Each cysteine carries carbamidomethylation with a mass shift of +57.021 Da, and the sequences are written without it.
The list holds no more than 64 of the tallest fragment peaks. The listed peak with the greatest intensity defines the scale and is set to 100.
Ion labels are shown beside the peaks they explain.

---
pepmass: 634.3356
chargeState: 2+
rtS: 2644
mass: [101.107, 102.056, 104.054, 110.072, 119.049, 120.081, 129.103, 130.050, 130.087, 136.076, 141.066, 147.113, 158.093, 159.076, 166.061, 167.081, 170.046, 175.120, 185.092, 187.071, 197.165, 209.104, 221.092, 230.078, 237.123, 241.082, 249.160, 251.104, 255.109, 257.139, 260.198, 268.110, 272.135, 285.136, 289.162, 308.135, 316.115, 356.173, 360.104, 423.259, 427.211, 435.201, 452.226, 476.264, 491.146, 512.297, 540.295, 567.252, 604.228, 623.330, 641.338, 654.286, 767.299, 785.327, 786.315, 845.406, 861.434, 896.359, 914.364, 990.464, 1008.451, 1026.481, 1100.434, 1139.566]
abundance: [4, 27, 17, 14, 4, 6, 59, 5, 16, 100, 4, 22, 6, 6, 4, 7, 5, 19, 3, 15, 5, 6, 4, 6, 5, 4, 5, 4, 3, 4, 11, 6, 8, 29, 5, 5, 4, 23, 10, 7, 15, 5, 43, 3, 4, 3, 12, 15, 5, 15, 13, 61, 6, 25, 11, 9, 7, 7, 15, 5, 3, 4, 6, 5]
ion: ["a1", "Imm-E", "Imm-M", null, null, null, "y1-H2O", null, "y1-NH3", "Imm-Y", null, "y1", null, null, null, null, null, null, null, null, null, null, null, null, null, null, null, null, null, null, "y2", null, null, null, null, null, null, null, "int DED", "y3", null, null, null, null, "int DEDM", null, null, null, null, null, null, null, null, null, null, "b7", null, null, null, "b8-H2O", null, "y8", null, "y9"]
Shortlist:
1. KLDEDMLYIK, probability 0.99
Calculated mass: 1266.6530 Da
Precursor mass error: +2.9 ppm
Share of listed intensity explained: 38%
Bonds covered: 5 of 9
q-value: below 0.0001
Source protein: Large ribosomal subunit protein uL22 (rplV, A0AA87NNP3)
Protein positions: 71-80
Residues whose order the peaks leave open: D3-L7
Further peaks fit a co-eluting peptide: FHAALTYGEEMSDYNR, charge 3, m/z 635.28; its peaks: 175.120 = y1 | 285.136 = b2 | 289.162 = y2 | 356.173 = b3 | 427.211 = b4 | 452.226 = y3 | 540.295 = b5 | 567.252 = y4 | 641.338 = b6 | 654.286 = y5 | 785.327 = y6 | 914.364 = y7 | 1100.434 = y9

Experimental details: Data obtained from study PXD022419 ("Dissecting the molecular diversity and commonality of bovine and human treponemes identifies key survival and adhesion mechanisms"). Conditions of this sample: material: cell pellet. The digestion used trypsin. Acquisition instrument: Q Exactive.